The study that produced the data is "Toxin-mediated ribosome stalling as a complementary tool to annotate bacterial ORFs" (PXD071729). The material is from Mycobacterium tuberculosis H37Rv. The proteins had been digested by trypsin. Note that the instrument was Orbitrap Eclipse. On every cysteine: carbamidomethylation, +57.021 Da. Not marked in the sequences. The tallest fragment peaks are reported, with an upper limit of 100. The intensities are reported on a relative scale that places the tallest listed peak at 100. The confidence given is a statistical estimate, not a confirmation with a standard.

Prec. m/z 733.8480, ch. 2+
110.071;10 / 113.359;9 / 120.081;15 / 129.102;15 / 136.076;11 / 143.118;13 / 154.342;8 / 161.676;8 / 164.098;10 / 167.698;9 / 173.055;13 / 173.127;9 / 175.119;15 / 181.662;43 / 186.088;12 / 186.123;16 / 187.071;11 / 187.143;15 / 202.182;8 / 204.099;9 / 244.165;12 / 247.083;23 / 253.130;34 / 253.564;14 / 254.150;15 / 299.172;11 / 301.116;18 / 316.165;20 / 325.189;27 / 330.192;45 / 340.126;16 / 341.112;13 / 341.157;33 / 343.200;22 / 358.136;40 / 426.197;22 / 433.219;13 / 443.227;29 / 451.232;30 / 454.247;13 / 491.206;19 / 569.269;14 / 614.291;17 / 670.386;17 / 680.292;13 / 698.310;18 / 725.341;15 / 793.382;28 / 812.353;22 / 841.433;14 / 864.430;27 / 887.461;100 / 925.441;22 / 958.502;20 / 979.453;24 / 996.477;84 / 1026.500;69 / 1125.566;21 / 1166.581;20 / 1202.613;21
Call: DGQGIALNEDLHAN, probability 0.99
Formula: C60H95N19O24; Theoretical neutral mass: 1465.6797 Da; Matched intensity: 33%; Backbone bonds with an ion: 11 of 13; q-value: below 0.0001; From protein: 2,3,4,5-tetrahydropyridine-2,6-dicarboxylate N-succinyltransferase (dapD, P9WP21); Protein's organism: Mycobacterium tuberculosis; Order taken from the database: D1-G2, A13-N14
Peak assignments: {"H immonium": 110.071, "b2+": 173.055, "y2-H2O+": 186.088, "y2-NH3+": 187.071, "y2+": 204.099, "int. QGI": 299.172, "b3+": 301.116, "b4-H2O+": 340.126, "b4-NH3+": 341.112, "y3+": 341.157, "b4+": 358.136, "y4+": 454.247, "y5+": 569.269, "y6-H2O+": 680.292, "y6+": 698.310, "precursor-NH3++": 725.341, "y7+": 812.353, "y8+": 925.441, "y9-NH3+": 979.453, "y9+": 996.477, "y11+": 1166.581}
Probable co-eluting peptide: VAATVGQLNYPTPH [z=2] - y2+ 253.130, b4+ 343.200, y4+ 451.232, y5+ 614.291, y9+ 1026.500, y10+ 1125.566